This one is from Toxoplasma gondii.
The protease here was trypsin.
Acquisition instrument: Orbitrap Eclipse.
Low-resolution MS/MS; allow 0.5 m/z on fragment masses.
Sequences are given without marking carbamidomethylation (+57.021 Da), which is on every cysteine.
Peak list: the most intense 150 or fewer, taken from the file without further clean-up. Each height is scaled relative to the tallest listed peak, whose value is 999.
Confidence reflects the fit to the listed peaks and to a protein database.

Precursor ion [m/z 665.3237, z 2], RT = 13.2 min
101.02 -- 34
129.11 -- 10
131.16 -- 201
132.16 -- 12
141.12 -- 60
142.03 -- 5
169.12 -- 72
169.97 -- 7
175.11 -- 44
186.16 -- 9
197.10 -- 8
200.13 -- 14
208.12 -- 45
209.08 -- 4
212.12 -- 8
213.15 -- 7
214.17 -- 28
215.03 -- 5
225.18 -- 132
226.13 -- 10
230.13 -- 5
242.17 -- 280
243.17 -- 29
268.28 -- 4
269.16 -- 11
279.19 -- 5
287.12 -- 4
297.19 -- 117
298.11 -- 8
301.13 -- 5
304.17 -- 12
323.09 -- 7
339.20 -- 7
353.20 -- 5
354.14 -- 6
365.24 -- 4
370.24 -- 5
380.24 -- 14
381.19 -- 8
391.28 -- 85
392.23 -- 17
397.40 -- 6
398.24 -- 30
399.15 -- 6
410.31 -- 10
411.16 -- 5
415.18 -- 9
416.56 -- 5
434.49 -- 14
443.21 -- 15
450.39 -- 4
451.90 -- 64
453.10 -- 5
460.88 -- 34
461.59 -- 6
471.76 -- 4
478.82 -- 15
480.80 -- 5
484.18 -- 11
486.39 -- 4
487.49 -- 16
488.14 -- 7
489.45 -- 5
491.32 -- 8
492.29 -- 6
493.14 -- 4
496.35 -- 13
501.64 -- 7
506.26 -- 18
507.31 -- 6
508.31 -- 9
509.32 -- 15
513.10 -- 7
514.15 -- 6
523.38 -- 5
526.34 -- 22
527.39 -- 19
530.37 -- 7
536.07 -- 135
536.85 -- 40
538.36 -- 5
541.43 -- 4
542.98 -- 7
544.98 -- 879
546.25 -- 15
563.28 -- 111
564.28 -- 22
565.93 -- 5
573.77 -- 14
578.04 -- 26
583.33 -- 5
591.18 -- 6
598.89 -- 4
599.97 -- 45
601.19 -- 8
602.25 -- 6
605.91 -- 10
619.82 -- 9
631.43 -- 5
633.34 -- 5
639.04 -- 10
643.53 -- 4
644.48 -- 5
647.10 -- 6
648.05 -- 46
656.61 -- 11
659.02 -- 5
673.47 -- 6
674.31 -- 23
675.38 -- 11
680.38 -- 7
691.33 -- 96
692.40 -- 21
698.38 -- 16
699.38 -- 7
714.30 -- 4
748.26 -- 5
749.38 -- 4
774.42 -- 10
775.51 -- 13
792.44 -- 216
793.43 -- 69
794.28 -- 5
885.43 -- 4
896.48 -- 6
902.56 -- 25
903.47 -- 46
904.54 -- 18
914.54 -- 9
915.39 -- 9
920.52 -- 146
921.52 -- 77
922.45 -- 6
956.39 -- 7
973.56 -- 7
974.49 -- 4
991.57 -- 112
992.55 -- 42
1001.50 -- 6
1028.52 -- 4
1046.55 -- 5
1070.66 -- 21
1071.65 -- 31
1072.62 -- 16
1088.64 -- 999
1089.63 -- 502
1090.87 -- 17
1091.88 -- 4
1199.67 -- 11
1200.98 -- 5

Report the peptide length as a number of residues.
12 residues.

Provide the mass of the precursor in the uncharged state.
Neutral mass: 1328.633 Da; formula: (m/z − 1.00728) × 2.

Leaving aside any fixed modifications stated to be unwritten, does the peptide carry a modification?
No, none.

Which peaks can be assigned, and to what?
y1 (175.11) | y3 (391.28) | y5 (563.28) | y6 (691.33) | y7 (792.44) | y8 (920.52) | y8++ (460.88) | y9 (991.57) | y10 (1088.64) | y10++ (544.98) | b2 (242.17) | y6-NH3 (674.31) | y8-H2O (902.56) | y8-NH3 (903.47) | y8-H2O++ (451.90) | y10-H2O (1070.66) | y10-NH3 (1071.65) | y10-H2O++ (536.07) | y11-H2O++ (599.97) | b2-NH3 (225.18) | a2 (214.17) | y3 13C (392.23) | y5 13C (564.28) | y6-NH3 13C (675.38) | y6 13C (692.40) | y7 13C (793.43) | y8-NH3 13C (904.54) | y9 13C (992.55) | y10-NH3 13C (1072.62) | y10 13C (1089.63)

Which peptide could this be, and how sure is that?
LQPAQTQGDSER [99%]

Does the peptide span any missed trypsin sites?
Count: 0.